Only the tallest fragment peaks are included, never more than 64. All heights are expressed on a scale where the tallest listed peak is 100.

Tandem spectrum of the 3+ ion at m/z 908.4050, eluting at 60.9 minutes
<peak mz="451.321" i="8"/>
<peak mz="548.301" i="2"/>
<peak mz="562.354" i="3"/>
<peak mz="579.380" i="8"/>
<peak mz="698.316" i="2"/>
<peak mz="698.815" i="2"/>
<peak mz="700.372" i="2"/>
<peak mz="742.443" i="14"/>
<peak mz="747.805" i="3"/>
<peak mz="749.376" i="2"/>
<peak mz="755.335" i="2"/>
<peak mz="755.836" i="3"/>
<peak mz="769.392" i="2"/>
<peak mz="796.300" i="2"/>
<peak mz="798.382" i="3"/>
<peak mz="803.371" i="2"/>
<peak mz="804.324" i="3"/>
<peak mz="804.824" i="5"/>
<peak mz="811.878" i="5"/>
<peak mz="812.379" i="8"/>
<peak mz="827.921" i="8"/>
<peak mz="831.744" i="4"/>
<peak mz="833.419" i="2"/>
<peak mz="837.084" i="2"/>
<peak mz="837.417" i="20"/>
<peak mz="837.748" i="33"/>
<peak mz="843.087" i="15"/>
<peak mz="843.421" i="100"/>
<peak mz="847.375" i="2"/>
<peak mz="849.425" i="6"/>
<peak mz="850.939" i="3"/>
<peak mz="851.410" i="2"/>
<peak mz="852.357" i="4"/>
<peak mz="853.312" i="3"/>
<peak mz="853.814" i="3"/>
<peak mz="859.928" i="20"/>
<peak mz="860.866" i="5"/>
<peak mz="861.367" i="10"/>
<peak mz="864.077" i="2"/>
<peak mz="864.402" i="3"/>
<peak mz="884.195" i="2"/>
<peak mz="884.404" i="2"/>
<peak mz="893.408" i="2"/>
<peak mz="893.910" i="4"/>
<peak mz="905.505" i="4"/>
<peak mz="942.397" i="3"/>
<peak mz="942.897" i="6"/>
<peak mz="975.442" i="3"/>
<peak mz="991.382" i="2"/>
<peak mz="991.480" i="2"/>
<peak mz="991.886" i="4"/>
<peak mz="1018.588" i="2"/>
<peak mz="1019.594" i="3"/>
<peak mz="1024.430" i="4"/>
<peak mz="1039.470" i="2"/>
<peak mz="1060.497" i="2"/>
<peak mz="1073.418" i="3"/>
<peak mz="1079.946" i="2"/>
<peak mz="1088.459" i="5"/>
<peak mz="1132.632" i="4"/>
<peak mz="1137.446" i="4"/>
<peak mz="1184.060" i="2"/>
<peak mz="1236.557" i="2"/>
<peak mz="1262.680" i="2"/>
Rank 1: (tmtpro)-NESNQNS(ph)S(ph)HENIYYQK(tmtpro), 98%
Elemental formula: C97[13C]14H171N27[15N]4O44P2
Calculated monoisotopic mass: 2722.1923 Da
Bond coverage: 9 of 15
From protein: Basal complex transmembrane protein 1 (PF3D7_0611600, C6KSW1)
Residues: 395-410
Annotated peaks:
<peak mz="451.321" i="8"/> [y1]
<peak mz="548.301" i="2"/> [b2]
<peak mz="562.354" i="3"/> [y2-17]
<peak mz="579.380" i="8"/> [y2]
<peak mz="698.316" i="2"/> [unassigned]
<peak mz="698.815" i="2"/> [unassigned]
<peak mz="700.372" i="2"/> [unassigned]
<peak mz="742.443" i="14"/> [y3]
<peak mz="747.805" i="3"/> [unassigned]
<peak mz="749.376" i="2"/> [b4]
<peak mz="755.335" i="2"/> [unassigned]
<peak mz="755.836" i="3"/> [unassigned]
<peak mz="769.392" i="2"/> [unassigned]
<peak mz="796.300" i="2"/> [b10^2]
<peak mz="798.382" i="3"/> [unassigned]
<peak mz="803.371" i="2"/> [unassigned]
<peak mz="804.324" i="3"/> [b11-98^2]
<peak mz="804.824" i="5"/> [b11-98^2+i]
<peak mz="811.878" i="5"/> [unassigned]
<peak mz="812.379" i="8"/> [unassigned]
<peak mz="827.921" i="8"/> [unassigned]
<peak mz="831.744" i="4"/> [unassigned]
<peak mz="833.419" i="2"/> [unassigned]
<peak mz="837.084" i="2"/> [unassigned]
<peak mz="837.417" i="20"/> [unassigned]
<peak mz="837.748" i="33"/> [unassigned]
<peak mz="843.087" i="15"/> [unassigned]
<peak mz="843.421" i="100"/> [unassigned]
<peak mz="847.375" i="2"/> [unassigned]
<peak mz="849.425" i="6"/> [unassigned]
<peak mz="850.939" i="3"/> [unassigned]
<peak mz="851.410" i="2"/> [unassigned]
<peak mz="852.357" i="4"/> [unassigned]
<peak mz="853.312" i="3"/> [b11^2]
<peak mz="853.814" i="3"/> [b11^2+i]
<peak mz="859.928" i="20"/> [unassigned]
<peak mz="860.866" i="5"/> [b12-98^2]
<peak mz="861.367" i="10"/> [b12-98^2+i]
<peak mz="864.077" i="2"/> [unassigned]
<peak mz="864.402" i="3"/> [unassigned]
<peak mz="884.195" i="2"/> [unassigned]
<peak mz="884.404" i="2"/> [unassigned]
<peak mz="893.408" i="2"/> [unassigned]
<peak mz="893.910" i="4"/> [unassigned]
<peak mz="905.505" i="4"/> [y4]
<peak mz="942.397" i="3"/> [b13-98^2]
<peak mz="942.897" i="6"/> [b13-98^2+i]
<peak mz="975.442" i="3"/> [unassigned]
<peak mz="991.382" i="2"/> [b13^2]
<peak mz="991.480" i="2"/> [b6]
<peak mz="991.886" i="4"/> [b13^2+i]
<peak mz="1018.588" i="2"/> [y5]
<peak mz="1019.594" i="3"/> [y5+i]
<peak mz="1024.430" i="4"/> [unassigned]
<peak mz="1039.470" i="2"/> [y14-98^2]
<peak mz="1060.497" i="2"/> [b7-98]
<peak mz="1073.418" i="3"/> [unassigned]
<peak mz="1079.946" i="2"/> [y14-17^2]
<peak mz="1088.459" i="5"/> [y14^2]
<peak mz="1132.632" i="4"/> [y6]
<peak mz="1137.446" i="4"/> [unassigned]
<peak mz="1184.060" i="2"/> [unassigned]
<peak mz="1236.557" i="2"/> [unassigned]
<peak mz="1262.680" i="2"/> [unassigned]

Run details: The sample derives from Plasmodium falciparum 3D7. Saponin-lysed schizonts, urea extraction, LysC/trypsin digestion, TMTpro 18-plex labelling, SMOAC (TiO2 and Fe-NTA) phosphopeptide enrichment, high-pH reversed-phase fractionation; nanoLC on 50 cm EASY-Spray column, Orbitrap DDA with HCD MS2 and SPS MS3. Recorded for this sample: strain: 3D7; material: schizonts; treatment: compound 2 for 2 h then washout for 15 min; extract: phosphopeptides (SMOAC TiO2 and Fe-NTA), high pH reversed-phase fraction; tmt mix: PKG-GFP control, pkg T695A and pkg T695E lines (rapamycin treated), 3 biological x 2 technical replicates; fraction: 4. Digestion enzyme: trypsin. Acquired on Orbitrap Eclipse with CID.